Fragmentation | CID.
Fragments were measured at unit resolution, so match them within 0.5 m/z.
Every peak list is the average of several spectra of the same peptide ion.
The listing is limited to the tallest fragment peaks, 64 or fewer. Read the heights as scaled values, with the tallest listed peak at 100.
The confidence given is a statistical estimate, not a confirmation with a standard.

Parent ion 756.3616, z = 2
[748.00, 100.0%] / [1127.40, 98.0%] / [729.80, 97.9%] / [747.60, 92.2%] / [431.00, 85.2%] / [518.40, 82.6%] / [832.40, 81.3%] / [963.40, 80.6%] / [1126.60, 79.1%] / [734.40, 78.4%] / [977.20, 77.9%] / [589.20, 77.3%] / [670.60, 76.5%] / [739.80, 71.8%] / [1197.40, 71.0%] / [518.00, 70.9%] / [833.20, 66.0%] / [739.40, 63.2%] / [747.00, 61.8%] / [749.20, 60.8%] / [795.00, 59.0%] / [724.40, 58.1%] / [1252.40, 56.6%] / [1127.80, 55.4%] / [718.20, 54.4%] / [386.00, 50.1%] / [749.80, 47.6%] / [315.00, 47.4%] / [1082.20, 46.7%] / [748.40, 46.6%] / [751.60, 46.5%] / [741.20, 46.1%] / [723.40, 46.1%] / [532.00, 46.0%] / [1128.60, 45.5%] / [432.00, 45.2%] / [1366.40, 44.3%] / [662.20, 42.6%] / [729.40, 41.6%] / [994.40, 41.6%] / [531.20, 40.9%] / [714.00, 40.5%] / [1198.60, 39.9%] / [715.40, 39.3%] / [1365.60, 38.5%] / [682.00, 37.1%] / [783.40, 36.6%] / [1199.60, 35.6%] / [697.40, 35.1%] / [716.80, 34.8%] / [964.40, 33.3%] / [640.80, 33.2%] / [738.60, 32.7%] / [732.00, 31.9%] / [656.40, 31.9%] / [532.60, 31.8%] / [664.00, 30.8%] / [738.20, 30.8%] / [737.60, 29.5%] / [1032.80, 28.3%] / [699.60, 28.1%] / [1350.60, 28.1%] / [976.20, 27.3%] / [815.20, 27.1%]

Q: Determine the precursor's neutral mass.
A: The expression (m/z − 1.00728) × 2 evaluates to 1510.709 Da.

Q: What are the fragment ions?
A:
315.00,b3
386.00,b4
431.00,y4
518.40,y5
531.20,b5-H2O
589.20,y6
662.20,b6-H2O
699.60,y13 2+
747.60,p-H2O 2+
815.20,y8-NH3
832.40,y8
963.40,y9
964.40,y9 isotope
976.20,b9-H2O
994.40,b9
1126.60,y10
1197.40,y11
1198.60,y11 isotope
1252.40,b12
1365.60,b13

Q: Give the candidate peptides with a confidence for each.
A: NSIAYMDQASGNLK
Confidence: very high, 99%

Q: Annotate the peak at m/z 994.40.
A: Ion b9 is the peak at m/z 994.40: the first 9 residues (NSIAYMDQA), charge 1+.

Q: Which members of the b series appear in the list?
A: b3, b4, b9, b12 and b13.

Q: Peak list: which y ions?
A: y4, y5, y6, y8, y9, y10, y11 and y13.